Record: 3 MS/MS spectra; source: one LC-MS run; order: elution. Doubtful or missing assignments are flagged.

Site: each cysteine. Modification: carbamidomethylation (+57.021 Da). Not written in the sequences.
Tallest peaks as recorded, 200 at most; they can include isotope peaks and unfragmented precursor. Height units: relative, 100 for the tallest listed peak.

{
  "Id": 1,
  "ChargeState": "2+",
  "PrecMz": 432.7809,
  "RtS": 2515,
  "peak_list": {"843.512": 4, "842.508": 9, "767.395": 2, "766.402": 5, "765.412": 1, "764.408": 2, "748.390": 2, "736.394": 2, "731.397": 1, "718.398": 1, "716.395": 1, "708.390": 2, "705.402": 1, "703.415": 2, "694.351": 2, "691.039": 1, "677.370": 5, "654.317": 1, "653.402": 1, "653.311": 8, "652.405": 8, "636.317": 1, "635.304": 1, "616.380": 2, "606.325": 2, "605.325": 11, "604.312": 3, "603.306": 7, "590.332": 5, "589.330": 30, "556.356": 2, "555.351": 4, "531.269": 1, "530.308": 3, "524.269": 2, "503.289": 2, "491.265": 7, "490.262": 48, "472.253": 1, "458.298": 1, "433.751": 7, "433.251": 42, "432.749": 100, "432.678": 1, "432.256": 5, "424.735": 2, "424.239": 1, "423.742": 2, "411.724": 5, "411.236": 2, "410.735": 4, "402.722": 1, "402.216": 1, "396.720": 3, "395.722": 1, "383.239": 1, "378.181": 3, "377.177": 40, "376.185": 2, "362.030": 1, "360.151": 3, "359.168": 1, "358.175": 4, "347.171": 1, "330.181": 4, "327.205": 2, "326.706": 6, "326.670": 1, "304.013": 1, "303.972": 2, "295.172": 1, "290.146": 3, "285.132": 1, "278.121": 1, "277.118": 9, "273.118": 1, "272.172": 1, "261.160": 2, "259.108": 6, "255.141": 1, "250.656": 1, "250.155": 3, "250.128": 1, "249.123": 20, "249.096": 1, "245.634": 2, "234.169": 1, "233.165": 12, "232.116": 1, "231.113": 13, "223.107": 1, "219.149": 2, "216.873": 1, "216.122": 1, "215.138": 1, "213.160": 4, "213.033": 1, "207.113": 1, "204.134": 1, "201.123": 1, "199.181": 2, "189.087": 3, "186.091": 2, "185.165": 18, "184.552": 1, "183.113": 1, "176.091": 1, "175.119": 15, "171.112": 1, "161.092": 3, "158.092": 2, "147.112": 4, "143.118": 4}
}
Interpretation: IVPPPTLK [possible, 50%]
Labelled peaks:
mz,ion
147.112,y1
458.298,y4
555.351,y5
652.405,y6
326.706,y6++
213.160,b2
185.165,a2
327.205,y6++ isotope
556.356,y5 isotope
653.402,y6 isotope

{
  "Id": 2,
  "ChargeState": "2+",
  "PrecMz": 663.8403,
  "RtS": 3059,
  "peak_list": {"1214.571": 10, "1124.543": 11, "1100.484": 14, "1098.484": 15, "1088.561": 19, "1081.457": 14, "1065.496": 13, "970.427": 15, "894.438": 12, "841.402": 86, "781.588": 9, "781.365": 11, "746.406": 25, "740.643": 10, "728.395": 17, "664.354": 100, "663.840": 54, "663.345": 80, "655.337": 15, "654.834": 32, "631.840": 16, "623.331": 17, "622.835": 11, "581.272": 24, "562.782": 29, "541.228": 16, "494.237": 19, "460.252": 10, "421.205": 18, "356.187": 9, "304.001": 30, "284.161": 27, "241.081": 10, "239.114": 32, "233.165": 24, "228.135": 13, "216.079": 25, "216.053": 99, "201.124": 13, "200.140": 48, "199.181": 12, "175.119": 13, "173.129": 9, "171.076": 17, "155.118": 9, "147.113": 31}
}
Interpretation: not identified

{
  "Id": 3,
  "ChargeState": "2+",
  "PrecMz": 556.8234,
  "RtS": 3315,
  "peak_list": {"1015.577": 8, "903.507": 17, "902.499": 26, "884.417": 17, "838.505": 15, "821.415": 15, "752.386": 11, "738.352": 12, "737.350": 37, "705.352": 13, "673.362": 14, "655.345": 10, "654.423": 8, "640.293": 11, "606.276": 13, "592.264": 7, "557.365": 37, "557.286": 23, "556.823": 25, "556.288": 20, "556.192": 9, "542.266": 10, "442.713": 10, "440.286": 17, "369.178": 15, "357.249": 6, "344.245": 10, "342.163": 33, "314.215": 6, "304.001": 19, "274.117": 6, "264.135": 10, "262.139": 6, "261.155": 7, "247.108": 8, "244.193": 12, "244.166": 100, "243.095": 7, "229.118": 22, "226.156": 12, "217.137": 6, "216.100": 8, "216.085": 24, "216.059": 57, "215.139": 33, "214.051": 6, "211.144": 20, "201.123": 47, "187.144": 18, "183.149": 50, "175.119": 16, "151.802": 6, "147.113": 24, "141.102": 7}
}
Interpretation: not identified

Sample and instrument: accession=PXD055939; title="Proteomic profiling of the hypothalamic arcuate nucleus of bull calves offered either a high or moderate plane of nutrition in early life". The sample material stems from Bos taurus. Sample details: material: hypothalamic arcuate nucleus. Digest: trypsin. Data were collected with HCD fragmentation on Q Exactive HF.